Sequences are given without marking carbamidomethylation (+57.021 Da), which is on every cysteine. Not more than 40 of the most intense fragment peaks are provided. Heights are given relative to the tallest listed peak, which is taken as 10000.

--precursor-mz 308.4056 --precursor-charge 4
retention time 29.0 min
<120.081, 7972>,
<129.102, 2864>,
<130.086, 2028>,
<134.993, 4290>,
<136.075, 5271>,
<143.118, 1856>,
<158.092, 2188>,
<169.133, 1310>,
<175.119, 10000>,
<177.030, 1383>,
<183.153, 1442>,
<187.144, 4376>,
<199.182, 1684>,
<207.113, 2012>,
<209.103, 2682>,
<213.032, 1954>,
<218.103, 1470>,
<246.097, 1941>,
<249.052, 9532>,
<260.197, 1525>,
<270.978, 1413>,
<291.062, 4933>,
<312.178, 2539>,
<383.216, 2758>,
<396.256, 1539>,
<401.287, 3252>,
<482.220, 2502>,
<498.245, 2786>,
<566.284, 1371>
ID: TFHAYLDAHR [90%]
Modifications: none
Chemical formula: C56H79N17O15
Matched intensity: 37%
Cleavages seen: 4 of 9
Protein match: Glycerol-3-phosphate acyltransferase (plsB, B4EYR5)
Location: 106-115
Species: Proteus mirabilis
Measured neutral mass: 1229.593 Da
Order taken from the database: T1-L6
Peak identities: F immonium = 120.08; Y immonium = 136.08; y1-NH3 = 158.09; y1 = 175.12; y2 = 312.18; y3 = 383.22; y4 = 498.25

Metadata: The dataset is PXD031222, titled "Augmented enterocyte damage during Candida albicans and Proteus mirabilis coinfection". Species in the dataset: Candida albicans and Proteus mirabilis HI4320. Recorded for this sample: strain: HI4320; medium: KBM cell culture medium; treatment: none (unconditioned medium); time: 5 h. For digestion, trypsin was used. Measured on Q Exactive HF.